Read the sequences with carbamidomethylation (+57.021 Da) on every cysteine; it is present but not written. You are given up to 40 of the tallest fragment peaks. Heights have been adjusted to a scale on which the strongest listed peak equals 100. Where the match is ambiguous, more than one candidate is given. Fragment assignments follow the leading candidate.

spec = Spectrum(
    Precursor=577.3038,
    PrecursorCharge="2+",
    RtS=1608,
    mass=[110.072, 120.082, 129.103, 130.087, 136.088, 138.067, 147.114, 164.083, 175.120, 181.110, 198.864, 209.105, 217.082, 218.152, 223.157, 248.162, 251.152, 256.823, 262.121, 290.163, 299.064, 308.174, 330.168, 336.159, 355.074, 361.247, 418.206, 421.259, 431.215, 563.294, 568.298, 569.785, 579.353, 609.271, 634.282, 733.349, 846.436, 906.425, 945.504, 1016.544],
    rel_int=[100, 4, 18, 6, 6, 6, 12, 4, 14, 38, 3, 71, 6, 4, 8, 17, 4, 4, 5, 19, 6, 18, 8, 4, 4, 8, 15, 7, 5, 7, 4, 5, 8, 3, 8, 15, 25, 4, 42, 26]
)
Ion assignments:
175.120 → y1 +R
418.206 → y3 +NE
634.282 → y5 +TD
733.349 → y6 +V
846.436 → y7 +I
945.504 → y8 +V
1016.544 → y9 +A
209.105 → b2 +HA
308.174 → b3 +V
421.259 → b4 +I
290.163 → b3-H2O
181.110 → a2
568.298 → prec-H2O++
217.082 → internal TD
110.072 → immonium H
First choice: HAVIVTDNER
Reliability: high
Modified residues: none
Molecular formula: C48H80N16O17
Monoisotopic mass: 1152.5887 Da
Precursor error: +3.7 ppm
Matched intensity: 72%
Cleavages seen: 7 of 9
Taxon: Candida albicans
Observed mass: 1152.593 Da
Order not fixed by the main ion series: T6-D7, N8-E9

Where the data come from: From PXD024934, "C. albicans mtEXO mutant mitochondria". The material is from Candida albicans. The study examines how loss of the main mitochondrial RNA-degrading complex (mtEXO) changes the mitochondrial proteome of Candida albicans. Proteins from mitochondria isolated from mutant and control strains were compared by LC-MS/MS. Recorded for this sample: material: isolated mitochondria; extract: FASP trypsin digest. Proteolysis was carried out with trypsin. MS/MS on LTQ Orbitrap Elite, fragmentation by HCD.